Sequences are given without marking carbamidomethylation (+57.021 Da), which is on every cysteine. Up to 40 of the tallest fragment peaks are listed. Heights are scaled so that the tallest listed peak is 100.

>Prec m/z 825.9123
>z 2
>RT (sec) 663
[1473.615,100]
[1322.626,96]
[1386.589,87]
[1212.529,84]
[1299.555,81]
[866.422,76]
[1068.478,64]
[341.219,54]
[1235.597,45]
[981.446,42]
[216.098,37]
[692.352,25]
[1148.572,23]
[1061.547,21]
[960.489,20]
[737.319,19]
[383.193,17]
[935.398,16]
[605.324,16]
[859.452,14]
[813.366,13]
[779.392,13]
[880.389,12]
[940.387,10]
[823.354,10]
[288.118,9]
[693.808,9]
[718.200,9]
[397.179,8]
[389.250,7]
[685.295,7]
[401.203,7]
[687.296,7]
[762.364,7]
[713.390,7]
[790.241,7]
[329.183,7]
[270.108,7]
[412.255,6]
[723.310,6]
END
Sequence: TNISSSTTSTASTAPPK
Match confidence: 0.99
Alternatives: none found
Modifications: none
Molecular formula: C67H115N19O29
Precursor error: -0.5 ppm
Intensity explained: 29%
Backbone bonds with an ion: 9 of 16
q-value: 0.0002
Explained peaks: y14 (1322.626), y3 (341.219), y13 (1235.597), b2 (216.098), y12 (1148.572), y11 (1061.547), y10 (960.489), y9 (859.452), b3 (329.183), y4 (412.255)

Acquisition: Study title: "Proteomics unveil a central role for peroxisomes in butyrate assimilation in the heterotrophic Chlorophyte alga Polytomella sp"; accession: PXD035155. Organism of origin: Polytomella sp. SAG 198.80. Recorded for this sample: strain: SAG 198.80; material: cells; medium: HBP medium with butyrate (1 gC/L); time: exponential growth phase. The protein sample was treated with trypsin for digestion. Note that the instrument was Q Exactive HF.